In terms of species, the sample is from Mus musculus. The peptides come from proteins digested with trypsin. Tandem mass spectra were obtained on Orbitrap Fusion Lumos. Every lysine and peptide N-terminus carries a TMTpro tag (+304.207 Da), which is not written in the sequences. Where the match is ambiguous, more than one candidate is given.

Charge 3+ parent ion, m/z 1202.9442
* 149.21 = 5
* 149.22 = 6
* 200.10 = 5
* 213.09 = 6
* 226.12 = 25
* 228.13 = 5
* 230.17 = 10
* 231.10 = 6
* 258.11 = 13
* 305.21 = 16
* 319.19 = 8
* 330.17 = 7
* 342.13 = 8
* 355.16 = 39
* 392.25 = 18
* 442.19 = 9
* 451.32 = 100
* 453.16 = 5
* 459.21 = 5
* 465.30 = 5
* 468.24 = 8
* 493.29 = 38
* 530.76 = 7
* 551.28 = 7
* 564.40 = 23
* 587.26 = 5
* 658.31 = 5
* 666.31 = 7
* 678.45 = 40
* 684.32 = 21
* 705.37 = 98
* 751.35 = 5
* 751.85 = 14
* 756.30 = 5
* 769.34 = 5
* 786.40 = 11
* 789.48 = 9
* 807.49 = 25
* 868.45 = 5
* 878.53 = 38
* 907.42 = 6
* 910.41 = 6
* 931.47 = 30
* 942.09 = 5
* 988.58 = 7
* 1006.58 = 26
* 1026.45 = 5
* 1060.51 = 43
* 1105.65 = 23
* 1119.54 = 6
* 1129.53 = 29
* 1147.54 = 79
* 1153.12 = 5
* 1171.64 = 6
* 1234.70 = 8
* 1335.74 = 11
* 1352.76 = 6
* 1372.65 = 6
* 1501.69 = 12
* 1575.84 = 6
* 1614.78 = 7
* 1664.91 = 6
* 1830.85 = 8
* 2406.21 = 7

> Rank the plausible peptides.
STPDPEESPQELTDLAQETEVQAENIK (prob. 99%)

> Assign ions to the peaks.
* 451.32 = y1 +K
* 564.40 = y2 +I
* 678.45 = y3 +N
* 807.49 = y4 +E
* 878.53 = y5 +A
* 1006.58 = y6 +Q
* 1105.65 = y7 +V
* 1234.70 = y8 +E
* 1335.74 = y9 +T
* 392.25 = b1 +S
* 493.29 = b2 +T
* 705.37 = b4 +PD
* 931.47 = b6 +PE
* 1060.51 = b7 +E
* 1147.54 = b8 +S
* 1372.65 = b10 +PQ
* 1501.69 = b11 +E
* 1614.78 = b12 +L
* 1830.85 = b14 +TD
* 789.48 = y4-H2O
* 988.58 = y6-H2O
* 1129.53 = b8-H2O
* 465.30 = a2
* 1119.54 = a8
* 200.10 = int. AQ
* 213.09 = int. PD
* 226.12 = int. PQ
* 228.13 = int. VQ
* 231.10 = int. ET
* 258.11 = int. QE
* 330.17 = int. LTD
* 342.13 = int. DPE
* 355.16 = int. PQE
* 442.19 = int. ESPQ
* 459.21 = int. ELTD
* 468.24 = int. PQEL
* 684.32 = int. PQELTD
* 305.21 = tag ion

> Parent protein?
Utrophin (Utrn, E9Q6R7), residues 2111 to 2137.